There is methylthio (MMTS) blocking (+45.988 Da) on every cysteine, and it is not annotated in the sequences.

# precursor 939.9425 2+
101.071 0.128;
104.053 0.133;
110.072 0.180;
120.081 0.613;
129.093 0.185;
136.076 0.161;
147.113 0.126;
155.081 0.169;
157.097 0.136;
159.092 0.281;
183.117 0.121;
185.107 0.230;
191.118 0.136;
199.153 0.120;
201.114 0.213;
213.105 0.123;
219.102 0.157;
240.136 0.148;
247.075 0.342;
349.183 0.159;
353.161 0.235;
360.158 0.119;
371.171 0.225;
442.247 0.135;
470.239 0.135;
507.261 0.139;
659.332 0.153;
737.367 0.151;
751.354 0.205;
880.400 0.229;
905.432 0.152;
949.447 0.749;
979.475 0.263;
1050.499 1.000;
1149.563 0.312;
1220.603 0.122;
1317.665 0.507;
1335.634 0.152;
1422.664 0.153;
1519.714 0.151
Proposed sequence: MDLPSWVTPDVMTQMK, 99%
Modified residues: none
Molecular formula: C82H131N19O25S3
Explained intensity: 53%
Bond coverage: 10 of 15
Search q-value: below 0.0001
Measured neutral mass: 1877.870 Da
Assigned peaks:
101.071 0.128 <Q immonium>;
104.053 0.133 <M immonium>;
110.072 0.180 <unassigned>;
120.081 0.613 <unassigned>;
129.093 0.185 <unassigned>;
136.076 0.161 <unassigned>;
147.113 0.126 <y1>;
155.081 0.169 <unassigned>;
157.097 0.136 <unassigned>;
159.092 0.281 <W immonium>;
183.117 0.121 <unassigned>;
185.107 0.230 <unassigned>;
191.118 0.136 <unassigned>;
199.153 0.120 <unassigned>;
201.114 0.213 <unassigned>;
213.105 0.123 <unassigned>;
219.102 0.157 <unassigned>;
240.136 0.148 <unassigned>;
247.075 0.342 <b2>;
349.183 0.159 <unassigned>;
353.161 0.235 <internal-PSW-H2O>;
360.158 0.119 <b3>;
371.171 0.225 <internal-PSW>;
442.247 0.135 <unassigned>;
470.239 0.135 <internal-PSWV>;
507.261 0.139 <y4>;
659.332 0.153 <y11-H2O²⁺>;
737.367 0.151 <y6>;
751.354 0.205 <y13-H2O²⁺>;
880.400 0.229 <unassigned>;
905.432 0.152 <unassigned>;
949.447 0.749 <y8>;
979.475 0.263 <unassigned>;
1050.499 1.000 <y9>;
1149.563 0.312 <y10>;
1220.603 0.122 <unassigned>;
1317.665 0.507 <unassigned>;
1335.634 0.152 <y11>;
1422.664 0.153 <y12>;
1519.714 0.151 <y13>

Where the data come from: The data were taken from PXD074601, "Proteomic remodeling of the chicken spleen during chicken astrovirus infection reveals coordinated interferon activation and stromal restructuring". Sampled organism(s): Gallus gallus. Sample conditions: strain: specific-pathogen-free White Leghorn; material: spleen; time: 4 days post-infection. Digestion protease: trypsin. Spectra were acquired on Q Exactive.